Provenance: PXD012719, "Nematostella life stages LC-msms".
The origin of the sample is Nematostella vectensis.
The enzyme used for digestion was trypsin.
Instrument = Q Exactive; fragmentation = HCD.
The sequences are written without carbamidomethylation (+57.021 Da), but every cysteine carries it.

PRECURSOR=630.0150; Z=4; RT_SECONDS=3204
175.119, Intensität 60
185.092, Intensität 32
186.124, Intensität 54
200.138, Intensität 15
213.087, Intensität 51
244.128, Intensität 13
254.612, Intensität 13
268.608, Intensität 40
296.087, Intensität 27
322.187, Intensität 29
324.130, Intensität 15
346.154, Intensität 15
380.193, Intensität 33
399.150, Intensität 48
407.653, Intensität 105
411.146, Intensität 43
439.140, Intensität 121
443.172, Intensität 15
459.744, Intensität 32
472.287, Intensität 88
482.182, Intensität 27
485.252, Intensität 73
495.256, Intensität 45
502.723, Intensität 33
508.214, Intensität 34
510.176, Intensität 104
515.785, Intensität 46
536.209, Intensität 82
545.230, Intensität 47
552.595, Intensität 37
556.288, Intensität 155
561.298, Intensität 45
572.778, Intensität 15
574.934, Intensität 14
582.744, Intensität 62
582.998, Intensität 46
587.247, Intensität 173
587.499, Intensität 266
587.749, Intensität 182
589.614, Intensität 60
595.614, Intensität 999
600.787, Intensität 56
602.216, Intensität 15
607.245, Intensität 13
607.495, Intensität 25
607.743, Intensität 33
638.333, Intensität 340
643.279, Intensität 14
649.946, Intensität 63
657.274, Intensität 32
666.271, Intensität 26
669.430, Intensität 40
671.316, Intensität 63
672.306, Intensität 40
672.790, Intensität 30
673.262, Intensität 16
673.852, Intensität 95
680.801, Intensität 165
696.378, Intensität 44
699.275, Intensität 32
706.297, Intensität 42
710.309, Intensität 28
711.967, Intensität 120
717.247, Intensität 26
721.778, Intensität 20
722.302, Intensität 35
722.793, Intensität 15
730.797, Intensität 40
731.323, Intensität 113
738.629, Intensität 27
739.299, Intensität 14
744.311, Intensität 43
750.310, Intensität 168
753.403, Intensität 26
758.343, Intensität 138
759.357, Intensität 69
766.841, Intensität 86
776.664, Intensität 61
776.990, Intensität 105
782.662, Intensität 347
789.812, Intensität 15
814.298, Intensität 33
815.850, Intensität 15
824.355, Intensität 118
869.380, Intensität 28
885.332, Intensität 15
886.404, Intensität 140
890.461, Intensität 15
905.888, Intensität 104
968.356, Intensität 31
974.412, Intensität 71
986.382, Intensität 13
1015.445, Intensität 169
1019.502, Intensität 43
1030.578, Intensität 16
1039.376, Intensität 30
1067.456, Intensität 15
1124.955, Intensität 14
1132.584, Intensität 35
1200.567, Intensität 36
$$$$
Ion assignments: 175.119 y1, 322.187 y2, 485.252 y3, 556.288 y4, 671.316 y5, 758.343 y6, 886.404 y7, 1015.445 y8, 1200.567 y10, 600.787 y10++, 680.801 y11++, 731.323 y12++, 766.841 y13++, 824.355 y14++, 905.888 y15++, 974.412 y16++, 649.946 y16+++, 1067.456 y18++, 711.967 y18+++, 1124.955 y19++, 750.310 y19+++, 782.662 y20+++, 587.247 y20++++, 869.380 y7-NH3, 815.850 y14-NH3++, 1039.376 b10-NH3, 324.130 int GEH, 346.154 int CGK, 399.150 int PDGE, 536.209 int PDGEH, 699.275 int PDGEHY, 587.499 y20++++ 13C, 587.749 y20++++ 13C2
Proposed sequence: GNPDGEHYDATCGKEQSN(+0.98)AYFR
Confidence: 99%
Error: +0.4 ppm
Protein match: Uncharacterized protein (NEMVEDRAFT_v1g243058, A7S5T2)
Organism: Nematostella vectensis
Order taken from the database: G1-N2, G5-E6, G13-K14